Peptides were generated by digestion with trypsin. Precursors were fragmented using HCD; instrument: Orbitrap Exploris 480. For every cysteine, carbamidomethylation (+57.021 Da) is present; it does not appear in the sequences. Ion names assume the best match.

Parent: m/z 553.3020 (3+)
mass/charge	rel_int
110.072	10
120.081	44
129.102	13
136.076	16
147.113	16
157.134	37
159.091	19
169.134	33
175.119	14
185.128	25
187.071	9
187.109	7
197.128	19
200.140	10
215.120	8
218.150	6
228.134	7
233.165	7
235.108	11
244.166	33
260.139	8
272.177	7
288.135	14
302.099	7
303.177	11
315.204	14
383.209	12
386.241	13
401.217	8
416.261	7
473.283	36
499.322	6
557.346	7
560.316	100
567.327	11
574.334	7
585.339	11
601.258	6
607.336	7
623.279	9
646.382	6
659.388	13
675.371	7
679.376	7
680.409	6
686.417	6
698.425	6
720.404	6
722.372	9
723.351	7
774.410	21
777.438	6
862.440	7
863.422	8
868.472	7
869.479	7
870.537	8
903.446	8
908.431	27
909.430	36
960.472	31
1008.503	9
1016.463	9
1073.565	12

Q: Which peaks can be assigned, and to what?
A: 175.119: y1 | 303.177: y2 | 416.261: y3 | 473.283: y4 | 560.316: y5 | 659.388: y6 | 774.410: y7 | 903.446: y8 | 960.472: y9 | 1073.565: y10 | 185.128: b2 | 585.339: b5 | 698.425: b6 | 567.327: b5-H2O | 680.409: b6-H2O | 157.134: a2 | 557.346: a5 | 187.071: internal GE | 187.109: internal VS | 260.139: internal TW-CO | 288.135: internal TW | 302.099: internal GED | 383.209: internal ITW-H2O | 401.217: internal ITW | 159.091: imm(W)

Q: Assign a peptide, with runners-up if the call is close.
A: ALITWIGEDVSGLQR
How sure: very high